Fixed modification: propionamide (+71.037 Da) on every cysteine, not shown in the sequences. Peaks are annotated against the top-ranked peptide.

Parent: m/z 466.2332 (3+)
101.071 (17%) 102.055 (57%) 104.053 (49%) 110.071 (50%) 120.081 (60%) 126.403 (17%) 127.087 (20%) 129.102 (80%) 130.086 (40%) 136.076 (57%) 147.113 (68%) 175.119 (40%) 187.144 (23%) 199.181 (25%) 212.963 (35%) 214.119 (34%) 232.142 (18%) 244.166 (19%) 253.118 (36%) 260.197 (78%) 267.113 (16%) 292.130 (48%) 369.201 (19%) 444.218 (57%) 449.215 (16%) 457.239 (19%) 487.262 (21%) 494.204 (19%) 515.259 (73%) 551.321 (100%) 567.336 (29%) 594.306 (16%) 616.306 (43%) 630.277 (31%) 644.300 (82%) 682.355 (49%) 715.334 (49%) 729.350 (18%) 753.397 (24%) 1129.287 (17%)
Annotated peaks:
y1 +K	147.113
y2 +I	260.197
y4 +YQ	551.321
y5 +M	682.355
y6 +A	753.397
b4	444.218
b5 +A	515.259
b6 +E	644.300
b7 +A	715.334
y1-H2O	129.102
y1-NH3	130.086
a5	487.262
a6	616.306
int(YQ)	292.130
int(AMYQ)	494.204
Imm-Q	101.071
Imm-E	102.055
Imm-M	104.053
Imm-Y	136.076
Top hit: SRAEAEAMYQIK - 99%
Elemental formula: C59H97N17O20S
Theoretical neutral mass: 1395.6816 Da
Precursor error: -2.8 ppm
Bonds covered: 7 of 11
Observed mass: 1395.678 Da
Order not fixed by the main ion series: S1-E4, Y9-Q10

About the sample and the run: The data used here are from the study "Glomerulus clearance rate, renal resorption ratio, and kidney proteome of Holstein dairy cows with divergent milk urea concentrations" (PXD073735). The sample was prepared from Bos taurus. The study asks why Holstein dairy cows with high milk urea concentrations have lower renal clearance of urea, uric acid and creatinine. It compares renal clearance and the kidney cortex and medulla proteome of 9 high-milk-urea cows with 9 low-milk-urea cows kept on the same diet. Protease used: trypsin. The measurements were made on Q Exactive HF.